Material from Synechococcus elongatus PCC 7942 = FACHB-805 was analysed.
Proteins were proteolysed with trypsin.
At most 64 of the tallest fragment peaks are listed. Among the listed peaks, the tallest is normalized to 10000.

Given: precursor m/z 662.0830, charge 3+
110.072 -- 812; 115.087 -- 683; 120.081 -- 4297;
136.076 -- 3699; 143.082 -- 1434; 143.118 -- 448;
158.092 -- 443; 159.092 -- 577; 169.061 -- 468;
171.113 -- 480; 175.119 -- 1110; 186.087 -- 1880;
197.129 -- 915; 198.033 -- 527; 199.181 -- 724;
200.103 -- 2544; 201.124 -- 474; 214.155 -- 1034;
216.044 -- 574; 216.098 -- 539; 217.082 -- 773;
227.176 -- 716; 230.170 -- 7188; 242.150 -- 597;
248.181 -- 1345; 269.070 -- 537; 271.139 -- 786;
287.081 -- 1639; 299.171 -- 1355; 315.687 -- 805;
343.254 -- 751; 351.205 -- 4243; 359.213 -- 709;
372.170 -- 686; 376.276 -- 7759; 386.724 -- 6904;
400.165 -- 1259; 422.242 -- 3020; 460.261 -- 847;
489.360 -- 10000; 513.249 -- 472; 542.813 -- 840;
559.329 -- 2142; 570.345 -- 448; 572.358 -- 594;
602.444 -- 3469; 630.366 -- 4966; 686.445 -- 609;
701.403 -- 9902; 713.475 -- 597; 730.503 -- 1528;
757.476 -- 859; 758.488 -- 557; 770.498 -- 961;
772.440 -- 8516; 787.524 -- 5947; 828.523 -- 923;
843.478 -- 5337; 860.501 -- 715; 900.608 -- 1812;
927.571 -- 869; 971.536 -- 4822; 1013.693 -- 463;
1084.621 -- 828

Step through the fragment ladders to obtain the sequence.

Neutral mass 1983.227 Da (precursor m/z 662.0830, 3+).

In the y series, reading runs from the C-terminus and begins at water plus a proton (19.018):
y1 376.276: +357.258 = K(+229.16)
y2 489.360: +113.084 = L/I
y3 602.444: +113.084 = L/I
y4 730.503: +128.059 = Q
y5 787.524: +57.021 = G
y6 900.608: +113.084 = L/I
y7 1013.693: +113.085 = L/I
Taking the last y ion from MH+ leaves 970.54 = a gap, not read here

Reading from the N-terminal end, the b series starts at a proton (1.007):
b1 359.213: +358.206 = E with the terminal +229.16
b2 460.261: +101.048 = T
b3 559.329: +99.068 = V
b4 630.366: +71.037 = A
b5 701.403: +71.037 = A
b6 772.440: +71.037 = A
b7 843.478: +71.038 = A
b8 971.536: +128.058 = Q
b9 1084.621: +113.085 = L/I

The matched sequence, [+229.1629]-ETVAAAAQLLGQILK[+229.1629], has a theoretical mass of 1983.213 Da. The masses do not tell L from I, so that choice is not read from the ladders.

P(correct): 99%
Fragment ions: 115.087 -> internal-AA-CO, 143.082 -> internal-AA, 143.118 -> internal-VA-CO, 158.092 -> internal-GQ-CO, 171.113 -> internal-VA, 186.087 -> internal-GQ, 199.181 -> internal-LL-CO, 200.103 -> internal-AQ, 201.124 -> internal-TV, 214.155 -> internal-QL-CO, 227.176 -> internal-LL, 230.170 -> intact tag, 242.150 -> internal-QL, 271.139 -> internal-AAQ, 299.171 -> internal-LGQ, 359.213 -> b1, 376.276 -> y1, 460.261 -> b2, 489.360 -> y2, 559.329 -> b3, 602.444 -> y3, 630.366 -> b4, 701.403 -> b5, 713.475 -> y4-NH3, 730.503 -> y4, 770.498 -> y5-NH3, 772.440 -> b6, 787.524 -> y5, 843.478 -> b7, 900.608 -> y6, 971.536 -> b8, 1013.693 -> y7, 1084.621 -> b9